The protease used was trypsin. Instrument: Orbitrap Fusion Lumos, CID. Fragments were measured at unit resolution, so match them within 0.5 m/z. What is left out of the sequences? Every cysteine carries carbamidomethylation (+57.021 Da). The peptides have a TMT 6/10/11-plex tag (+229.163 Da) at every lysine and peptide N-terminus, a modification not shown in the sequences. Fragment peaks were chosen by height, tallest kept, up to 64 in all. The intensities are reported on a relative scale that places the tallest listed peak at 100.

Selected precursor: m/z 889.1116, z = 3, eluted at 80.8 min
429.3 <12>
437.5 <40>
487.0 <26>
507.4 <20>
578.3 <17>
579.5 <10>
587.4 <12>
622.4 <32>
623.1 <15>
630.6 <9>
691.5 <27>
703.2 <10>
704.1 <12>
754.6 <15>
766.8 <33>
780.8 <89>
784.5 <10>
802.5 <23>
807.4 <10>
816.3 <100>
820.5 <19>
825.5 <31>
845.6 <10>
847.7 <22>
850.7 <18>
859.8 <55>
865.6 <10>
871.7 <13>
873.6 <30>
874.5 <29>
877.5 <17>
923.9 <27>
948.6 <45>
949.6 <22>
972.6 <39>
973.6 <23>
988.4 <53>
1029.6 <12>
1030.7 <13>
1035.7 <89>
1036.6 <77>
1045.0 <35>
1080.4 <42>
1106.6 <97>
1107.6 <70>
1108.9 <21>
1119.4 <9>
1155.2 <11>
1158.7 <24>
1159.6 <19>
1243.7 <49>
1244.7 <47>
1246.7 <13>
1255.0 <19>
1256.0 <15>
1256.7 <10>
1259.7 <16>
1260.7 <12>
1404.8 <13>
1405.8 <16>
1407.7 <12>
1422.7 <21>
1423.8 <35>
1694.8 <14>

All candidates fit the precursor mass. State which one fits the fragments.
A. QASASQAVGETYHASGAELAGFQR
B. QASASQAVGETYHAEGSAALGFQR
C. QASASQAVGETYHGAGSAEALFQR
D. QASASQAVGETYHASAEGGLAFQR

Answer: A, QASASQAVGETYHASGAELAGFQR. In terms of matched b and y ions, the counts are 30 for A, 24 for B, 18 for C and 25 for D.

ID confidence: very strong
Matched peaks: b2 (429.3) | b7^2+ (437.5) | b8^2+ (487.0) | y4 (507.4) | y5 (578.3) | b4 (587.4) | y12^2+ or y18^3+ (622.4) | b11^2+ (630.6) | y6 (691.5) | y13^2+ (704.1) | y14^2+ (754.6) | b13^2+ (780.8) | b6-H2O (784.5) | b6 (802.5) | b14^2+ (816.3) | y7 (820.5) | y16^2+ (847.7) | b15-H2O^2+ (850.7) | b15^2+ (859.8) | b7 (873.6) | y9 (948.6) | y9 13C (949.6) | b8 (972.6) | b8 13C (973.6) | b18^2+ (988.4) | b9 (1029.6) | y10 (1035.7) | b19^2+ (1045.0) | b20^2+ (1080.4) | y11 (1106.6) | y11 13C (1107.6) | b21^2+ (1108.9) | y22^2+ (1119.4) | b10 (1158.7) | b10 13C (1159.6) | y12 (1243.7) | y12 13C (1244.7) | b11 (1259.7) | b11 13C (1260.7) | b12-H2O (1404.8) | b12-NH3 (1405.8) | b12 (1422.7)